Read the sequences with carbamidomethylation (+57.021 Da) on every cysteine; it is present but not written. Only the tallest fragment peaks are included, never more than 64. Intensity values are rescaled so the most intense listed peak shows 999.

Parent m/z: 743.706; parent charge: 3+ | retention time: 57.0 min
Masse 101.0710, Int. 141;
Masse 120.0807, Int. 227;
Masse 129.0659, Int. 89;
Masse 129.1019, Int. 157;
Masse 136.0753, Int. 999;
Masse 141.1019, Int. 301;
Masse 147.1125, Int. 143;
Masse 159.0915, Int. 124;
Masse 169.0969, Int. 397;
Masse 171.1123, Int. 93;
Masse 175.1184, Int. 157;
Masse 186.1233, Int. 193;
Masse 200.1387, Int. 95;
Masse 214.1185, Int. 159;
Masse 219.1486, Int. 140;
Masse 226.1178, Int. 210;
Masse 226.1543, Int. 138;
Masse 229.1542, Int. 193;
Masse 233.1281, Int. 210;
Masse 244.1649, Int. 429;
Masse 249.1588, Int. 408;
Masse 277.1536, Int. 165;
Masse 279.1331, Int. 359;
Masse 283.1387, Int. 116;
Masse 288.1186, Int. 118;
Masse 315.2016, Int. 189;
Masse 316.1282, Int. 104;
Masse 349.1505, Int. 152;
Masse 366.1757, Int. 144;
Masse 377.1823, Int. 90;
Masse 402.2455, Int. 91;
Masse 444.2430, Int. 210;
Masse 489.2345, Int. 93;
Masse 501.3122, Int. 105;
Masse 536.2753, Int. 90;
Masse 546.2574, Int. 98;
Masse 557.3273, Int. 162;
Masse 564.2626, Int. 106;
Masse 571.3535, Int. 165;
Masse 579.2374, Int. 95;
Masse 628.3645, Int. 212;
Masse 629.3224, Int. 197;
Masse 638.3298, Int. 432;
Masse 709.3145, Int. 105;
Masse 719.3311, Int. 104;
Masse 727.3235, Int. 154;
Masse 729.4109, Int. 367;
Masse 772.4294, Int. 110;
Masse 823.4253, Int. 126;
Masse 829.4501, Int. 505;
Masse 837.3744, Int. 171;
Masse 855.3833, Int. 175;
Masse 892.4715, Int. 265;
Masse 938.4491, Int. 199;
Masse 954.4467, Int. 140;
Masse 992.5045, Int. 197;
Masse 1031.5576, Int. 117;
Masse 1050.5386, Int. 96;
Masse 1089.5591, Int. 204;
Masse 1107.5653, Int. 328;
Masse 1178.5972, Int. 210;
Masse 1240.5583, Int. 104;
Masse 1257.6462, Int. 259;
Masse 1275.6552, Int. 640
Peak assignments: 147.1125 [y1], 244.1649 [y2], 315.2016 [y3], 444.2430 [y4], 557.3273 [y5], 628.3645 [y6], 729.4109 [y7], 892.4715 [y8], 1050.5386 [y10], 1107.5653 [y11], 1178.5972 [y12], 1275.6552 [y13], 638.3298 [y13++], 277.1536 [b2], 564.2626 [b5], 727.3235 [b6], 855.3833 [b7], 954.4467 [b8], 129.1019 [y1-H2O], 226.1543 [y2-H2O], 1089.5591 [y11-H2O], 1257.6462 [y13-H2O], 629.3224 [y13-H2O++], 489.2345 [b4-H2O], 546.2574 [b5-H2O], 709.3145 [b6-H2O], 837.3744 [b7-H2O], 249.1588 [a2], 129.0659 [internal AG], 141.1019 [internal PA-CO], 169.0969 [internal PA], 226.1178 [internal PAG], 283.1387 [internal PAGG], 288.1186 [internal TEG], 349.1505 [internal GYQ], 101.0710 [imm. Q], 136.0753 [imm. Y]
Candidate: LYTEGYQVPAGGTYTAIEAPK, probability 0.99
Elemental formula: C102H153N23O33
Calculated monoisotopic mass: 2228.1001 Da
Bond coverage: 16 of 20
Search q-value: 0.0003
Protein: Complex I-49kD (LOC116303509, A0A6P8IPW9)
Residues: 389-409
Measured neutral mass: 2228.096 Da
Stretches of unproven order: L1-Y2, T3-G5, G12-T13
Looks chimeric with: NVYLDNYGSDPYGGGSPIVSR, charge 3, m/z 744.02; its peaks: 175.1184 [y1], 214.1185 [b2], 377.1823 [b3], 571.3535 [y5], 719.3311 [b6], 772.4294 [y8], 829.4501 [y9]

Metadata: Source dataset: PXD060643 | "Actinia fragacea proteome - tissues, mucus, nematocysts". The sample comes from Actinia fragacea. Protease used: trypsin. The mass spectrometer was Q Exactive HF.